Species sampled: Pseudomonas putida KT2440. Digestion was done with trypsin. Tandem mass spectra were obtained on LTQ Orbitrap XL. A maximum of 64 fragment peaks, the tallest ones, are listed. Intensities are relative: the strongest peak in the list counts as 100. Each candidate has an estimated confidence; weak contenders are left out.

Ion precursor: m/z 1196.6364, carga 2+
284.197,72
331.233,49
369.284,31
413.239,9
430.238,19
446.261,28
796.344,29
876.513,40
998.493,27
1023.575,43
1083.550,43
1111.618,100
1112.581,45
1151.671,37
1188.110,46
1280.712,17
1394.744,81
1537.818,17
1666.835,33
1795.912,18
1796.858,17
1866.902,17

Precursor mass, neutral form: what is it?
With 1.00728 as the proton mass, (m/z − 1.00728) × 2 = 2391.258 Da.

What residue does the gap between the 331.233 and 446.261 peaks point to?
The distance between the peaks is 115.028, which fits the residue mass of aspartate (D), 115.027.

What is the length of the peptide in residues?
Residue count: 21.

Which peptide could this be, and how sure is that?
1. LLGIEAEEQEEKFGFLLDALK - very high

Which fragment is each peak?
  284.197 b3
  331.233 y3
  413.239 internal-LGIE
  446.261 y4
  876.513 y8
  998.493 y17(2+)
  1023.575 y9
  1083.550 y19(2+)
  1151.671 y10
  1188.110 p-NH3(2+)
  1280.712 y11
  1537.818 y13
  1666.835 y14
  1795.912 y15
  1866.902 y16

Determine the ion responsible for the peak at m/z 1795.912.
m/z 1795.912 = y15; the last 15 residues (EEQEEKFGFLLDALK), charge 1+.